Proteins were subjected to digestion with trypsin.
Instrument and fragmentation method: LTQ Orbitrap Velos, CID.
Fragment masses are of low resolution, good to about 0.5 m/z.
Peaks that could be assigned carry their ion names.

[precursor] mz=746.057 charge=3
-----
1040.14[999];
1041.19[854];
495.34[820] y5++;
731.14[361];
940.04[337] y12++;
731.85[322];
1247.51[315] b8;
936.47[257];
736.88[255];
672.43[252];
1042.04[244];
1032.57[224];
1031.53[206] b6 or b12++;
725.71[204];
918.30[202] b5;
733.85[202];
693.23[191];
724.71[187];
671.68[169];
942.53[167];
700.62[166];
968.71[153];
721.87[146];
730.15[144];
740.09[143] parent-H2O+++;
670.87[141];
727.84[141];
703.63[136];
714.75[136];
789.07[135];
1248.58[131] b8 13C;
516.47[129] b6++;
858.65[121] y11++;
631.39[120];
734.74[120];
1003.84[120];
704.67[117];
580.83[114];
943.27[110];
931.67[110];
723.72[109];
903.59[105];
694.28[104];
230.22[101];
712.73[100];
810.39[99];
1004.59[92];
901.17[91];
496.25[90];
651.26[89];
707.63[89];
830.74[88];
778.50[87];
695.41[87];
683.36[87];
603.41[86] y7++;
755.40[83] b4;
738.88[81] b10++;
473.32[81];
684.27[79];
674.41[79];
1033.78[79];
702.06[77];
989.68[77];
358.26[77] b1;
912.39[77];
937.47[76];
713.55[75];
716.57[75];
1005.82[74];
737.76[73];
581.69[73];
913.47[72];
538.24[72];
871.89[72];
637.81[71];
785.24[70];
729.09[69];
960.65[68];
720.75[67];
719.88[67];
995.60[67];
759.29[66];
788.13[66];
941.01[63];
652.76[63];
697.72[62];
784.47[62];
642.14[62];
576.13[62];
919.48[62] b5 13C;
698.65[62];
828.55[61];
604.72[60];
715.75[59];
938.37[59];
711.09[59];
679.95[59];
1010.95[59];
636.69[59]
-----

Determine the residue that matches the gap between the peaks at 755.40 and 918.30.
Gap 162.90: tyrosine (Y), residue mass 163.06.

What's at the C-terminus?
It is arginine (R).

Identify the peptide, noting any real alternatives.
[TMT6plex]-QYYAYLTDTQC[Nethylmaleimide]K[TMT6plex]R (near certain, 99%)

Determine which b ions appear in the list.
b1, b4, b5, b6, b8 and b10.